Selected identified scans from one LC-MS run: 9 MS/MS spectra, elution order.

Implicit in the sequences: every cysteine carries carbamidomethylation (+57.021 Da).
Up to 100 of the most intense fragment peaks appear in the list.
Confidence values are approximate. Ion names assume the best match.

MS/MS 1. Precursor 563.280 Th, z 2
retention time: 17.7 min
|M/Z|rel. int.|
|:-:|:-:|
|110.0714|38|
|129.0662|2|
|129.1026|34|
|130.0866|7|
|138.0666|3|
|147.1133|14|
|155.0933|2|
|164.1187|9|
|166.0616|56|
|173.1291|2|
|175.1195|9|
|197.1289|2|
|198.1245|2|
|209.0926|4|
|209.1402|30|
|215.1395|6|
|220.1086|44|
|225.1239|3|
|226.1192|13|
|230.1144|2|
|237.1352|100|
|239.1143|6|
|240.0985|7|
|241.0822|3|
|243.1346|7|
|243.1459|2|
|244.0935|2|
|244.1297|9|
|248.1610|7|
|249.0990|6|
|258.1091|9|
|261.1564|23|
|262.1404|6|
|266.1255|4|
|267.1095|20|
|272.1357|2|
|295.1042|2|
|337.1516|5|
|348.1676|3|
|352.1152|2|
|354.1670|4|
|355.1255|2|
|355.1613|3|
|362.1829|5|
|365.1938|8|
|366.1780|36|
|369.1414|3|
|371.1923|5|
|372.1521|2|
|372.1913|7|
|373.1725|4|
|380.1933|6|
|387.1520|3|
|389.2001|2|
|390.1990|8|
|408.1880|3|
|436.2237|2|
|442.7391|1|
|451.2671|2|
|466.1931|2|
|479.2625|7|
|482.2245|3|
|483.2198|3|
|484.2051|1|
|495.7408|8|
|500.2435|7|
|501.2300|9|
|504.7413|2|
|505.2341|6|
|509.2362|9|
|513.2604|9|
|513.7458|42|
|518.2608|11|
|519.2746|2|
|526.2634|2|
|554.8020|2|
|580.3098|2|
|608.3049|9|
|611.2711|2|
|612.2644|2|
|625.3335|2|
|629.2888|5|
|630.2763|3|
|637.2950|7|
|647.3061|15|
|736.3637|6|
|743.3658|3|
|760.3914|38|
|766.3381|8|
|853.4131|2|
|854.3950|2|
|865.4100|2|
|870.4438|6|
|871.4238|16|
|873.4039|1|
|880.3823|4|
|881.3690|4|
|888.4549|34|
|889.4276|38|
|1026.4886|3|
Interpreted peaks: 147.11 is y1+; 261.16 is y2+; 390.20 is y3+; 518.26 is y4+; 647.31 is y5+; 760.39 is y6+; 889.43 is y7+; 1026.49 is y8+; 513.75 is y8++; 237.14 is b2+; 366.18 is b3+; 479.26 is b4+; 608.30 is b5+; 736.36 is b6+; 865.41 is b7+; 129.10 is y1-H2O+; 130.09 is y1-NH3+; 243.15 is y2-H2O+; 244.13 is y2-NH3+; 372.19 is y3-H2O+; 373.17 is y3-NH3+; 501.23 is y4-NH3+; 629.29 is y5-H2O+; 630.28 is y5-NH3+; 743.37 is y6-NH3+; 871.42 is y7-H2O+; 504.74 is y8-H2O++; 505.23 is y8-NH3++; 348.17 is b3-H2O+; 209.14 is a2+; 451.27 is a4+; 580.31 is a5+; 215.14 is int EL-CO; 225.12 is int EL-H2O; 230.11 is int EQ-CO; 239.11 is int HE-CO; 240.10 is int EQ-H2O; 243.13 is int EL; 244.09 is int Q[Deamidated]N; 249.10 is int HE-H2O; 258.11 is int EQ; 267.11 is int HE; 362.18 is int HEL-H2O; 369.14 is int EQQ[Deamidated]-H2O; 371.19 is int LEQ; 372.15 is int QQ[Deamidated]N; 380.19 is int HEL; 387.15 is int EQQ[Deamidated]; 509.24 is int HELE; 110.07 is immonium H
Best candidate: VHELEQQ[Deamidated]NK
Chance of being right: 98%
PTMs: deamidation on Q7; Chemical formula: C47H76N14O18; Calculated monoisotopic mass: 1124.5462 Da; Bonds covered: 8 of 8; From protein: Neurofilament light polypeptide (NEFL, P07196); Location: 108-116; Taxon: Homo sapiens

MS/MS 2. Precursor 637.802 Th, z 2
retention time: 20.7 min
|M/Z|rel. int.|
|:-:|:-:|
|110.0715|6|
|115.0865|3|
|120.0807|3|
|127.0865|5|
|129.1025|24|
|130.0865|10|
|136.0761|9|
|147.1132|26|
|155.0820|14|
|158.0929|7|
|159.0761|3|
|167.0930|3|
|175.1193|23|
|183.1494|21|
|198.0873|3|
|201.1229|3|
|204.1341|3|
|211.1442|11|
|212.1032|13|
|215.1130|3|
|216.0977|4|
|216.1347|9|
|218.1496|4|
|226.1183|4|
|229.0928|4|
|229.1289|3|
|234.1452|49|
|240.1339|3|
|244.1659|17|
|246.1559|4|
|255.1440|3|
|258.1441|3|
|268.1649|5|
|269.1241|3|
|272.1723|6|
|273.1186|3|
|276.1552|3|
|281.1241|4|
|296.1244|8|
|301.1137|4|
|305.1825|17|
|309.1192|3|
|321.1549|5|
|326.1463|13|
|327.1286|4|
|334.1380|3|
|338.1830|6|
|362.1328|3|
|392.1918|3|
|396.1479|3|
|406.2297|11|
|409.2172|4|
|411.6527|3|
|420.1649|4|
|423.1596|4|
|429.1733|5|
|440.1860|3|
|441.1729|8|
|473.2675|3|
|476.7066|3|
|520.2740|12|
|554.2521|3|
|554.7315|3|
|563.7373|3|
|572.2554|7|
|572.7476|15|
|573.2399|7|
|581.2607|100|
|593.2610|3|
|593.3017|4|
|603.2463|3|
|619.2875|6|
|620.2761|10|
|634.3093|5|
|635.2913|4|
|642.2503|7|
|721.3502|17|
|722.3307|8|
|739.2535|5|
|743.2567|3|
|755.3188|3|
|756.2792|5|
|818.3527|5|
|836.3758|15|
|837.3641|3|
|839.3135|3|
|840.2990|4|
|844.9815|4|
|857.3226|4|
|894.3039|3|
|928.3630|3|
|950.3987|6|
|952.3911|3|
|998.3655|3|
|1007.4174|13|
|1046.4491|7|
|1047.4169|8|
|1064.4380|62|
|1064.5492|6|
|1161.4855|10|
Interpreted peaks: 147.11 is y1+; 234.15 is y2+; 305.18 is y3+; 406.23 is y4+; 520.27 is y5+; 634.31 is y6+; 721.35 is y7+; 836.38 is y8+; 581.26 is y12++; 211.14 is b2+; 268.16 is b3+; 554.25 is b6+; 129.10 is y1-H2O+; 130.09 is y1-NH3+; 216.13 is y2-H2O+; 1046.45 is y11-H2O+; 572.26 is y12-H2O++; 572.75 is y12-NH3++; 183.15 is a2+; 127.09 is int PG-CO; 155.08 is int PG; 159.08 is int AS; 198.09 is int NT-H2O; 212.10 is int PGG; 216.10 is int NT; 229.09 is int NN; 326.15 is int PGGN; 441.17 is int PGGNN[Deamidated]
Best candidate: LPGGNN[Deamidated]SNNTASK
Chance of being right: 90%
Runners-up: LPGGNNSN[Deamidated]NTASK - 10%
PTMs: deamidation on N6; Chemical formula: C50H83N17O22; Calculated monoisotopic mass: 1273.5899 Da; Bonds covered: 11 of 12; From protein: Catenin delta-2 (CTNND2, Q9UQB3); Location: 941-953; Taxon: Homo sapiens

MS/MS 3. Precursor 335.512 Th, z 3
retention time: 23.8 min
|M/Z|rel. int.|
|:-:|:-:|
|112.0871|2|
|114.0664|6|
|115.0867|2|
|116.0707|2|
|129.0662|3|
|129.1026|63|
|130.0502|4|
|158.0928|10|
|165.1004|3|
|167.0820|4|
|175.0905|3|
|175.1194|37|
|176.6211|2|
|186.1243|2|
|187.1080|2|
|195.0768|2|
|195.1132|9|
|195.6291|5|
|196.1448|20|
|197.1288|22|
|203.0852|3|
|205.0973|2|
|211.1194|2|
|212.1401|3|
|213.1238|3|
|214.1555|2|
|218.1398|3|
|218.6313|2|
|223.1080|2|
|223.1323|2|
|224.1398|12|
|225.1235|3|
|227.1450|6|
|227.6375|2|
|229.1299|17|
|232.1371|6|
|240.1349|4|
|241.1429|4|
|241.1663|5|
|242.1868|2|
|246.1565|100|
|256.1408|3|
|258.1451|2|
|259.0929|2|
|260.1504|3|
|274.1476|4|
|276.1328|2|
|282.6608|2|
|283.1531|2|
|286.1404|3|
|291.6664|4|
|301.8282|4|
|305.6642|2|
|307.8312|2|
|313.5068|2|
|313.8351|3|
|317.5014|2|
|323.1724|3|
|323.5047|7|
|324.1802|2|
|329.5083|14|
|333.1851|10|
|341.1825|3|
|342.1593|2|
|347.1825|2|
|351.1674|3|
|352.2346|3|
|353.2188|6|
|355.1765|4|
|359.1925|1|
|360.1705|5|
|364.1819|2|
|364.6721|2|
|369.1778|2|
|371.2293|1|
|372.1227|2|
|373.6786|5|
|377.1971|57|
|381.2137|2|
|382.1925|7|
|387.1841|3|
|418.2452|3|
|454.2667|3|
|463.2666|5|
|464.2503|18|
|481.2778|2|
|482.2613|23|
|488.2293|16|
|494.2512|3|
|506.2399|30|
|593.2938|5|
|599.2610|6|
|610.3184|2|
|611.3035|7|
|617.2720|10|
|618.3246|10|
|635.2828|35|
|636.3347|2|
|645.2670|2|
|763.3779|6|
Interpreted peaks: 175.12 is y1+; 246.16 is y2+; 377.20 is y3+; 506.24 is y4+; 635.28 is y5+; 763.38 is y6+; 382.19 is y6++; 158.09 is y1-NH3+; 229.13 is y2-NH3+; 360.17 is y3-NH3+; 488.23 is y4-H2O+; 617.27 is y5-H2O+; 373.68 is y6-NH3++; 224.14 is b2-H2O+; 225.12 is b2-NH3+; 352.23 is b3-H2O+; 353.22 is b3-NH3+; 176.62 is b3-H2O++; 481.28 is b4-H2O+; 482.26 is b4-NH3+; 241.14 is b4-H2O++; 610.32 is b5-H2O+; 611.30 is b5-NH3+; 305.66 is b5-H2O++; 214.16 is a2+; 329.51 is prec-H2O+++; 175.09 is int MA-CO; 203.09 is int MA; 240.13 is int KE-H2O; 242.19 is int LK; 258.15 is int KE; 259.09 is int EE; 371.23 is int LKE; 112.09 is immonium R-NH3
Best candidate: QLKEEMAR
Chance of being right: 99%
PTMs: none; Chemical formula: C41H73N13O14S; Calculated monoisotopic mass: 1003.5121 Da; Bonds covered: 6 of 7; From protein: Peripherin (PRPH, P41219); Location: 367-374; Taxon: Homo sapiens

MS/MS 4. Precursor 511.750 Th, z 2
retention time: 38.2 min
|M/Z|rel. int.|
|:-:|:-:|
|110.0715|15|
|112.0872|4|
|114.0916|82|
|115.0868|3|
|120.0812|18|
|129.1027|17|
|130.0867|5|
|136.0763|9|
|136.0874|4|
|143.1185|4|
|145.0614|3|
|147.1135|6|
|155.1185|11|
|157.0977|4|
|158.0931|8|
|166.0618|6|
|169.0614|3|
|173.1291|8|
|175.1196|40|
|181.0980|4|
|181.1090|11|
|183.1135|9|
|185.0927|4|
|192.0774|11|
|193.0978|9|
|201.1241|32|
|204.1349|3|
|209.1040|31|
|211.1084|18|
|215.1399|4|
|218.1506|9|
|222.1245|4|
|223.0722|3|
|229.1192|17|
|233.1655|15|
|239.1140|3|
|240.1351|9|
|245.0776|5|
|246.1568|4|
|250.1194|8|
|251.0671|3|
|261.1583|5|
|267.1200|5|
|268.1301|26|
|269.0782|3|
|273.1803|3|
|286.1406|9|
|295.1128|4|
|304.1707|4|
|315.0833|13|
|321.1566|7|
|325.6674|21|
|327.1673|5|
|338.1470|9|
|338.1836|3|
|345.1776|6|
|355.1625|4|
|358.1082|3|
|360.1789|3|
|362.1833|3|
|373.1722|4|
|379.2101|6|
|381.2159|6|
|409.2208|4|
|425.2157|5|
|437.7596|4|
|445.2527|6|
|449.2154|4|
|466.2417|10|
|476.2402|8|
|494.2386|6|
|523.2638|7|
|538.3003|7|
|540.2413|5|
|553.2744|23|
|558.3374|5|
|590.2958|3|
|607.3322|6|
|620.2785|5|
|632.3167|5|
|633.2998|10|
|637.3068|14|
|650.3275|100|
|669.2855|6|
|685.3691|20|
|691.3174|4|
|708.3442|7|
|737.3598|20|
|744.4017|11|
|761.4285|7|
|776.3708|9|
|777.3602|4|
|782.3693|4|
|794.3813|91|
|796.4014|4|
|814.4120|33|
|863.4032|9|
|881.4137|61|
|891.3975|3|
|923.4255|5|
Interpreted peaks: 175.12 is y1+; 379.21 is y3+; 466.24 is y4+; 553.27 is y5+; 650.33 is y6+; 325.67 is y6++; 737.36 is y7+; 794.38 is y8+; 881.41 is y9+; 229.12 is b2+; 286.14 is b3+; 373.17 is b4+; 158.09 is y1-NH3+; 362.18 is y3-NH3+; 449.22 is y4-NH3+; 632.32 is y6-H2O+; 633.30 is y6-NH3+; 360.18 is y7-H2O++; 776.37 is y8-H2O+; 777.36 is y8-NH3+; 863.40 is y9-H2O+; 211.11 is b2-H2O+; 268.13 is b3-H2O+; 355.16 is b4-H2O+; 114.09 is a1+; 201.12 is a2+; 345.18 is a4+; 145.06 is int SG; 157.10 is int SP-CO; 185.09 is int SP; 112.09 is immonium R-NH3; 120.08 is immonium F
Best candidate: [Acetyl]-VSGSPSSGFR
Chance of being right: 99%
PTMs: acetylation on the N-terminus; Chemical formula: C43H67N13O16; Calculated monoisotopic mass: 1021.4829 Da; Bonds covered: 8 of 9; From protein: Neurofilament medium polypeptide (NEFM, P07197); Location: 27-36; Taxon: Homo sapiens

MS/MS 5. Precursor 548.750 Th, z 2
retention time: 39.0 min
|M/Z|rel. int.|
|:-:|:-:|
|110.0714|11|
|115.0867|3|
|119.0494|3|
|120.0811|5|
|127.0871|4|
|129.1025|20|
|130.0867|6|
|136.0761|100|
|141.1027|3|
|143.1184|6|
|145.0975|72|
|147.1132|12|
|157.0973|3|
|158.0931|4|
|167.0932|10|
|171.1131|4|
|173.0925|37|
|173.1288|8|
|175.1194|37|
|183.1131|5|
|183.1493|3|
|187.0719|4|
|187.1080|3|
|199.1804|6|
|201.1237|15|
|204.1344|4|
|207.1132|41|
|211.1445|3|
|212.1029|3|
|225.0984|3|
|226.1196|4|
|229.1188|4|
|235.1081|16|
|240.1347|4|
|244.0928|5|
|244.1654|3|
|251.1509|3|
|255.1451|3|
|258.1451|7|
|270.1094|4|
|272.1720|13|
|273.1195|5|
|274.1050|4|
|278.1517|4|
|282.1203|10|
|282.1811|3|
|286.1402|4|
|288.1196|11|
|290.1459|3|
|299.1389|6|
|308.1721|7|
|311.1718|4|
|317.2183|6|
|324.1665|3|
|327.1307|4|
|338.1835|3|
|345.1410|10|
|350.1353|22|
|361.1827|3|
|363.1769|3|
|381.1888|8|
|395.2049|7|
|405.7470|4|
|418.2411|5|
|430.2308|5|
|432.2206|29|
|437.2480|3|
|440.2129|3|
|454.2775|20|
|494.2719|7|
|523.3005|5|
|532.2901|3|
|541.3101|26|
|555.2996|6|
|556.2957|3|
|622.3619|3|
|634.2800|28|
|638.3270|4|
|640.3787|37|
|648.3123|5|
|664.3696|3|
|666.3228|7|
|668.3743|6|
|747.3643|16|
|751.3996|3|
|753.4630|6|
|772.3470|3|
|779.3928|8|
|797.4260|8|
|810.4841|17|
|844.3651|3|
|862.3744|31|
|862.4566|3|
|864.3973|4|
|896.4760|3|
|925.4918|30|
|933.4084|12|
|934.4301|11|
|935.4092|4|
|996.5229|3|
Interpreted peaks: 175.12 is y1+; 290.15 is y2+; 361.18 is y3+; 432.22 is y4+; 634.28 is y6+; 747.36 is y7+; 235.11 is b2+; 350.14 is b3+; 158.09 is y1-NH3+; 273.12 is y2-NH3+; 207.11 is a2+; 274.11 is int SDA; 345.14 is int SDAA; 136.08 is immonium Y
Best candidate: YADLSDAAN[Deamidated]R
Chance of being right: 99%
PTMs: deamidation on N9; Chemical formula: C45H69N13O19; Calculated monoisotopic mass: 1095.4833 Da; Bonds covered: 7 of 9; From protein: Peripherin (PRPH, P41219); Location: 291-300; Taxon: Homo sapiens

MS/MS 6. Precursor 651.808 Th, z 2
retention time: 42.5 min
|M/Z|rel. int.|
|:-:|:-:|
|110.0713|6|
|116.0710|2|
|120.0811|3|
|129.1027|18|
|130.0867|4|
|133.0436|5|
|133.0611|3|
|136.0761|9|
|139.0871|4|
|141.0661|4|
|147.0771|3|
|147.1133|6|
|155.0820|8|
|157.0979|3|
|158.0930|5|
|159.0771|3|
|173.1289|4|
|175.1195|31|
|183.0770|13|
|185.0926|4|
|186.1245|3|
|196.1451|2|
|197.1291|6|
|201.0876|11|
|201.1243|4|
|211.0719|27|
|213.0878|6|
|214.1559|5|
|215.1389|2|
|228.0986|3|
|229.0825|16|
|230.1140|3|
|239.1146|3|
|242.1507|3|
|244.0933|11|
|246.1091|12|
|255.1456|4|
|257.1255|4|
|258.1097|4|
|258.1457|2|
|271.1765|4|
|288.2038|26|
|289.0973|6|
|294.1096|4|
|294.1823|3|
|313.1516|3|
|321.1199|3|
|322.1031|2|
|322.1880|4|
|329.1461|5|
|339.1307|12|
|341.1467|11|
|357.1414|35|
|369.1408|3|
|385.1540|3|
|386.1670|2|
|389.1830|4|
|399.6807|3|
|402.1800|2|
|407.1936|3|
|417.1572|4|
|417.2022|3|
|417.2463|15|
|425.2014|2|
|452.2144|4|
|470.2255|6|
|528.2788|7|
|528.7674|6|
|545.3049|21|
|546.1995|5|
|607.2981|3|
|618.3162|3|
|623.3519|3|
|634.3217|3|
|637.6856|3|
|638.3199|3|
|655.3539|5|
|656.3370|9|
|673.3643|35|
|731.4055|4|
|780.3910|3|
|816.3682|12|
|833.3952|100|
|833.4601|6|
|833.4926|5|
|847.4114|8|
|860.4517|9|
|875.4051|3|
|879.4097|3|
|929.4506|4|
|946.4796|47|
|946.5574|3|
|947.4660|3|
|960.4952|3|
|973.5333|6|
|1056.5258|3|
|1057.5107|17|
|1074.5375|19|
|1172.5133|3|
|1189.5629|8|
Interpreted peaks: 175.12 is y1+; 288.20 is y2+; 417.25 is y3+; 545.30 is y4+; 673.36 is y5+; 833.40 is y6+; 417.20 is y6++; 946.48 is y7+; 1074.54 is y8+; 1189.56 is y9+; 229.08 is b2+; 357.14 is b3+; 470.23 is b4+; 158.09 is y1-NH3+; 271.18 is y2-NH3+; 528.28 is y4-NH3+; 655.35 is y5-H2O+; 656.34 is y5-NH3+; 816.37 is y6-NH3+; 929.45 is y7-NH3+; 1056.53 is y8-H2O+; 1057.51 is y8-NH3+; 528.77 is y8-H2O++; 211.07 is b2-H2O+; 339.13 is b3-H2O+; 452.21 is b4-H2O+; 201.09 is a2+; 329.15 is a3+; 214.16 is int QL-CO; 230.11 is int QE-CO; 242.15 is int QL; 244.09 is int DQ; 257.13 is int QQ; 258.11 is int QE; 289.10 is int CQ; 386.17 is int QQE; 402.18 is int QLC; 417.16 is int CQQ; 546.20 is int CQQE; 133.04 is immonium C(cam)
Best candidate: [Acetyl]-ADQLCQQELR
Chance of being right: 99%
PTMs: acetylation on the N-terminus; Chemical formula: C52H87N17O20S; Calculated monoisotopic mass: 1301.6034 Da; Bonds covered: 9 of 9; From protein: Peripherin (PRPH, P41219); Location: 140-149; Taxon: Homo sapiens

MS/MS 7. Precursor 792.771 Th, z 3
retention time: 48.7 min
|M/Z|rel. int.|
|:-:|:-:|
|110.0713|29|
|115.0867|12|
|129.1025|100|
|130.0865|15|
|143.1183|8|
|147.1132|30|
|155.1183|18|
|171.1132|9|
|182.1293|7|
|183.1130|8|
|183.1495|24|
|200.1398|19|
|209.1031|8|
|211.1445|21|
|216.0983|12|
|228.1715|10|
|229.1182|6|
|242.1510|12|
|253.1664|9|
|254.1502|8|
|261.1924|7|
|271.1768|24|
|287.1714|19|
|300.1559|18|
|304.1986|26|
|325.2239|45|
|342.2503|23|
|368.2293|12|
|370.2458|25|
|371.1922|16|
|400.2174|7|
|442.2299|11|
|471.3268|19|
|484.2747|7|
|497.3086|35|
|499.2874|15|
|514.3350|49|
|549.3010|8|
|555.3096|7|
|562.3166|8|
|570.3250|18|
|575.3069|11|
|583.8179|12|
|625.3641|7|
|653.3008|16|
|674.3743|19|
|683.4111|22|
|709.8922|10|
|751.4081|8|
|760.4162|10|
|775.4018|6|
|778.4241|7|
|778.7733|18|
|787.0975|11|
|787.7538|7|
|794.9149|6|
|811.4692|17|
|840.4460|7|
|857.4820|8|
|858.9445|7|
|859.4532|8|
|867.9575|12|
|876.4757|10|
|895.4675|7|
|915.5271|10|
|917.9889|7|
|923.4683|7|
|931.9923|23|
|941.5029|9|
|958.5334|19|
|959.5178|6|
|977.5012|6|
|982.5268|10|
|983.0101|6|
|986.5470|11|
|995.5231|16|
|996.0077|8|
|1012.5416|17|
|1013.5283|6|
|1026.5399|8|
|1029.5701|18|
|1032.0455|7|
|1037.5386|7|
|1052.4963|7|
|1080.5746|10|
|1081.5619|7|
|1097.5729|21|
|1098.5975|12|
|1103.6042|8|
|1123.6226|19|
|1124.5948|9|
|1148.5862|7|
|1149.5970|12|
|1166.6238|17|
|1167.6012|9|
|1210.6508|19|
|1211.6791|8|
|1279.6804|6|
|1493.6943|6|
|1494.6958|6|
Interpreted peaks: 147.11 is y1+; 304.20 is y2+; 514.34 is y4+; 857.48 is y7+; 958.53 is y8+; 1029.57 is y9+; 1166.62 is y10+; 583.82 is y10++; 200.14 is b2+; 271.18 is b3+; 370.25 is b4+; 499.29 is b5+; 570.33 is b6+; 683.41 is b7+; 811.47 is b8+; 549.30 is b11++; 674.37 is b13++; 709.89 is b14++; 760.42 is b15++; 867.96 is b17++; 931.99 is b18++; 129.10 is y1-H2O+; 130.09 is y1-NH3+; 287.17 is y2-NH3+; 497.31 is y4-NH3+; 625.36 is y5-NH3+; 941.50 is y8-NH3+; 1012.54 is y9-NH3+; 1149.60 is y10-NH3+; 575.31 is y10-NH3++; 995.52 is y18-NH3++; 182.13 is b2-H2O+; 183.11 is b2-NH3+; 253.17 is b3-H2O+; 254.15 is b3-NH3+; 1080.57 is b11-NH3+; 751.41 is b15-H2O++; 859.45 is b17-NH3++; 342.25 is a4+; 787.10 is prec-NH3+++; 143.12 is int AV-CO; 171.11 is int AV; 183.15 is int PL-CO; 209.10 is int HA; 211.14 is int PL; 216.10 is int QS; 229.12 is int VE; 242.15 is int LQ; 300.16 is int AVE; 368.23 is int PLR[Deamidated]; 371.19 is int AAVE; 400.22 is int ALQS; 442.23 is int EALQ; 110.07 is immonium H
Best candidate: KAAVEALQSQALHATSQQPLR[Deamidated]K
Chance of being right: 99%
PTMs: citrullination on R21; Chemical formula: C102H174N32O33; Calculated monoisotopic mass: 2375.2921 Da; Bonds covered: 16 of 21; From protein: Septin-8 (SEPTIN8, Q92599); Location: 402-423; Taxon: Homo sapiens

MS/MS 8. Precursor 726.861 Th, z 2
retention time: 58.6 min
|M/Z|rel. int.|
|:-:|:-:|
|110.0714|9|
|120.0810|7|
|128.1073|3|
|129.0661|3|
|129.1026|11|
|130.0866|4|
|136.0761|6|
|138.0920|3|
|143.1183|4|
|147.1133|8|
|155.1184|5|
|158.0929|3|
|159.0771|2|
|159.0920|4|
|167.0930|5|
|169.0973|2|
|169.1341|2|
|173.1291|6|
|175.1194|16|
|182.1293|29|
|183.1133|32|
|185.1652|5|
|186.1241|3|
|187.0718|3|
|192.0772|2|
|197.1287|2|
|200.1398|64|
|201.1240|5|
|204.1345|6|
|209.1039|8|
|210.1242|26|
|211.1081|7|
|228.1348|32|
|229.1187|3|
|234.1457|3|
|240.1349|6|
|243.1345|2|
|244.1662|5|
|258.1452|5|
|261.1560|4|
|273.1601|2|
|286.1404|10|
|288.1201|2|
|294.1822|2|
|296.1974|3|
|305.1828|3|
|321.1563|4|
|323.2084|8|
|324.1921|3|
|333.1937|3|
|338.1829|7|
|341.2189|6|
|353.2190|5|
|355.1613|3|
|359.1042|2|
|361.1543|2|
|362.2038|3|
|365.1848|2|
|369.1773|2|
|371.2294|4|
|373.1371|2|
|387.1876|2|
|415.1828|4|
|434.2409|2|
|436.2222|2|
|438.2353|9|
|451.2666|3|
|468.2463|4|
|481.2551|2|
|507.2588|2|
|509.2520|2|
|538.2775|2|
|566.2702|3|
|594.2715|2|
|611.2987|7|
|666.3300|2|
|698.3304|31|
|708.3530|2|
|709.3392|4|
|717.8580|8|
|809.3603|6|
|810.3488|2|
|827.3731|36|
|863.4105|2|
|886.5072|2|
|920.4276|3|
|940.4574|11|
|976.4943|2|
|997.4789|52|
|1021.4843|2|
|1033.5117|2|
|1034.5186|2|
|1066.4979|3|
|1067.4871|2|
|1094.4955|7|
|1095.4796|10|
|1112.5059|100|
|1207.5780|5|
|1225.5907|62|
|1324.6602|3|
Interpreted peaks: 175.12 is y1+; 338.18 is y2+; 451.27 is y3+; 611.30 is y4+; 698.33 is y5+; 827.37 is y6+; 940.46 is y7+; 997.48 is y8+; 1112.51 is y9+; 1225.59 is y10+; 1324.66 is y11+; 228.13 is b2+; 341.22 is b3+; 158.09 is y1-NH3+; 321.16 is y2-NH3+; 434.24 is y3-NH3+; 594.27 is y4-NH3+; 809.36 is y6-H2O+; 810.35 is y6-NH3+; 1094.50 is y9-H2O+; 1095.48 is y9-NH3+; 1207.58 is y10-H2O+; 210.12 is b2-H2O+; 211.11 is b2-NH3+; 323.21 is b3-H2O+; 324.19 is b3-NH3+; 438.24 is b4-H2O+; 200.14 is a2+; 717.86 is prec-H2O++; 201.12 is int IN[Deamidated]-CO; 229.12 is int IN[Deamidated]; 243.13 is int IE; 286.14 is int IN[Deamidated]G; 361.15 is int SCL; 387.19 is int GIES; 415.18 is int N[Deamidated]GIE; 136.08 is immonium Y
Best candidate: QVIN[Deamidated]GIESCLYR
Chance of being right: 99%
PTMs: deamidation on N4; Chemical formula: C62H101N17O21S; Calculated monoisotopic mass: 1451.7079 Da; Bonds covered: 11 of 11; From protein: Endonuclease domain-containing 1 protein (ENDOD1, O94919); Location: 367-378; Taxon: Homo sapiens

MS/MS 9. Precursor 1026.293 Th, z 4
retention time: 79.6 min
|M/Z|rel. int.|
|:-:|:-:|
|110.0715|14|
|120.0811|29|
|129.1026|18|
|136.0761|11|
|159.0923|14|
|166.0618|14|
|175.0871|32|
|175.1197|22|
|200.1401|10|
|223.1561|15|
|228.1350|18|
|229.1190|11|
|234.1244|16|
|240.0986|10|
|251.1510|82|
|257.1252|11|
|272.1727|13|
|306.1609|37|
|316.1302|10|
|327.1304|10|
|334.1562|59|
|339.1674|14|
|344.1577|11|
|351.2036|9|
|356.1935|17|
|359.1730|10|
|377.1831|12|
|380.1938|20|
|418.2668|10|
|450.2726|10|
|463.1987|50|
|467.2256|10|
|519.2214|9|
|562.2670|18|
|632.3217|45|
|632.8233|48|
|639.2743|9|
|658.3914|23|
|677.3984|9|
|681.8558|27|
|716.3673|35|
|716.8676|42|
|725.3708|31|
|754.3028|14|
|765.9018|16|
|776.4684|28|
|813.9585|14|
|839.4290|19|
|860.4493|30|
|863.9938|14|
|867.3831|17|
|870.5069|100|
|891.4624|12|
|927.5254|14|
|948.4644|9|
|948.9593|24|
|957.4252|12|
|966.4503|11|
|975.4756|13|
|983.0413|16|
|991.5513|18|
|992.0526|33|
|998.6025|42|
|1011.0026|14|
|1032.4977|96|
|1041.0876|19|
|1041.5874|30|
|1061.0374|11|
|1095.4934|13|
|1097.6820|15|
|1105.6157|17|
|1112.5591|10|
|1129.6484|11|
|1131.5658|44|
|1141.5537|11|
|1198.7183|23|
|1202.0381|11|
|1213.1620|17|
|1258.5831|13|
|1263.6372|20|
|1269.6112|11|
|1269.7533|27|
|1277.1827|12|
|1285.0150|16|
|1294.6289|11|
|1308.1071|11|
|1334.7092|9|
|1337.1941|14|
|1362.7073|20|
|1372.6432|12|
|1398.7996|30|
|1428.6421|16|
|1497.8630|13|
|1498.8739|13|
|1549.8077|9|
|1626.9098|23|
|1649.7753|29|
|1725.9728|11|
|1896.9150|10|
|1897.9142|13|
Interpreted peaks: 175.12 is y1+; 870.51 is y8+; 998.60 is y9+; 1198.72 is y11+; 1269.75 is y12+; 1398.80 is y13+; 1497.86 is y14+; 1626.91 is y15+; 813.96 is y15++; 1725.97 is y16+; 927.53 is y17++; 991.55 is y18++; 1041.09 is y19++; 1277.18 is y23++; 251.15 is b2+; 380.19 is b3+; 1263.64 is b10+; 632.32 is b10++; 1362.71 is b11+; 681.86 is b11++; 725.37 is b12++; 839.43 is b14++; 1011.00 is b17++; 983.04 is y18-NH3++; 716.37 is b12-H2O++; 765.90 is b13-H2O++; 223.16 is a2+; 1334.71 is a11+; 344.16 is int SQQ; 356.19 is int QQV; 110.07 is immonium H; 632.82 is b10++ 13C; 716.87 is b12-H2O++ 13C; 992.05 is y18++ 13C; 1041.59 is y19++ 13C; 1498.87 is y14+ 13C
Best candidate: LHEEELRDLQVSVESQQVQQVEVEATVKPELTAALR as its M+1 isotope
Chance of being right: 90%
PTMs: none; Chemical formula: C176H294N50O62; Calculated monoisotopic mass: 4100.1390 Da; Bonds covered: 19 of 35; From protein: Peripherin (PRPH, P41219); Location: 231-266; Taxon: Homo sapiens

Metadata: Sample source (organism): Homo sapiens. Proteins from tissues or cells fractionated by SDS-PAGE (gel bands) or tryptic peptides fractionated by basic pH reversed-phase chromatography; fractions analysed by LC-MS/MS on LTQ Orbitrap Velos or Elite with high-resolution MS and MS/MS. Sample details: clinical group: histologically normal; time: adult; material: spinal cord; extract: SDS-PAGE gel protein fractionation; method: gel fractionation, LTQ Orbitrap Elite; fraction: 13. Digestion: trypsin. Fragmented by HCD.